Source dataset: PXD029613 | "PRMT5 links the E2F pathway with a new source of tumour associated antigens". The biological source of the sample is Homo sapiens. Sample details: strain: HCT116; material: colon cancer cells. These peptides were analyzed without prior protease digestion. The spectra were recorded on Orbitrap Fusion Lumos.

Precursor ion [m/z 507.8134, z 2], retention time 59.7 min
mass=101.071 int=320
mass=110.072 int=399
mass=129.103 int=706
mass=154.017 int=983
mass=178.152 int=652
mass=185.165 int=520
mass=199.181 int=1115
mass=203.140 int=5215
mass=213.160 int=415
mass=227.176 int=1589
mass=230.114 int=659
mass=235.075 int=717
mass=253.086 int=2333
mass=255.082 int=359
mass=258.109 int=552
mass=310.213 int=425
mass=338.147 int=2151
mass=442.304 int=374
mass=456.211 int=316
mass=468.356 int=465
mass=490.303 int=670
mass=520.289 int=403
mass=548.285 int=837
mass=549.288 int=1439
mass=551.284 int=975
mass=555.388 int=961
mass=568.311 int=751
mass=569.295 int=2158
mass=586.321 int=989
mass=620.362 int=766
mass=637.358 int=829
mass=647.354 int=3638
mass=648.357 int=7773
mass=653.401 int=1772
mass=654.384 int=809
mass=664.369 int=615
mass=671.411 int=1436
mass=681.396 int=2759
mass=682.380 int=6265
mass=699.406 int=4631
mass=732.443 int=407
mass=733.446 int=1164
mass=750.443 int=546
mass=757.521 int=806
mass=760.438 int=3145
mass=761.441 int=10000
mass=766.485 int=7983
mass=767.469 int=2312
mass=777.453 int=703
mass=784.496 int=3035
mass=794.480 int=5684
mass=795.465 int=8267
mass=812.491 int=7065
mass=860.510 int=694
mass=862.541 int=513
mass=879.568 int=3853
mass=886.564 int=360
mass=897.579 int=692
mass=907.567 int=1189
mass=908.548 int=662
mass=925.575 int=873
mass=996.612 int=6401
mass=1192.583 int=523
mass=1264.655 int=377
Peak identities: 203.140 y2 +LA | 757.521 y7 | 886.564 y8 +E | 258.109 b2 +QE | 586.321 b5 +SKL | 699.406 b6 +I | 812.491 b7 +I | 925.575 b8 +L | 456.211 b4-NH3 | 568.311 b5-H2O | 569.295 b5-NH3 | 681.396 b6-H2O | 682.380 b6-NH3 | 794.480 b7-H2O | 795.465 b7-NH3 | 907.567 b8-H2O | 908.548 b8-NH3 | 101.071 a1 | 230.114 a2 | 671.411 a6 | 784.496 a7 | 897.579 a8 | 442.304 SKLI internal | 468.356 KLII internal
Peptide: QESKLIILA
Probability correct: 99%
Modified residues: none; Formula: C46H83N11O14; Monoisotopic mass: 1013.6121 Da; Error: +0.1 ppm